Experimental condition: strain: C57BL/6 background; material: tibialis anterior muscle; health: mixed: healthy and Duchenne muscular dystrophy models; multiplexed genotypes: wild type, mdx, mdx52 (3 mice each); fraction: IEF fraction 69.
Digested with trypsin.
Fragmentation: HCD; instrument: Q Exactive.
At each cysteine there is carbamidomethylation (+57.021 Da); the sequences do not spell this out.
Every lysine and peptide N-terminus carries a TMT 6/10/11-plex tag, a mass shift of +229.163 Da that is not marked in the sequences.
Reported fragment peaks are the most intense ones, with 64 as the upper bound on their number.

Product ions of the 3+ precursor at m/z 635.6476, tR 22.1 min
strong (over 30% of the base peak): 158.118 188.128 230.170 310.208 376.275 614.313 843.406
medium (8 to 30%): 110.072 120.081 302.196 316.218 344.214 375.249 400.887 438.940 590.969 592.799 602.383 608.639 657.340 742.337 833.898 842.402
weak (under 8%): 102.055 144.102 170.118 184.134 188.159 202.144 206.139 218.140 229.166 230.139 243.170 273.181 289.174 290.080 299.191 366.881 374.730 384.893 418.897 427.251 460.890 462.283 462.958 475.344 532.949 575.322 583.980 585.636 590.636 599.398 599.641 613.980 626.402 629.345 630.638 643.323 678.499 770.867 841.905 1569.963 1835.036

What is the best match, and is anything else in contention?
{"NM(+15.99)ETFCEESRK": "very strong, 99%"}

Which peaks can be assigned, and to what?
y1 (376.275), y3++ (310.208), y4++ (374.730), y7++ (592.799), y8++ (643.323), b1 (344.214), y3-NH3 (602.383), b2-CH4SO (427.251), b4-CH4SO (657.340), a1 (316.218), p-CH4SO+++ (614.313), imm(E) (102.055), imm(F) (120.081), intact tag (230.170)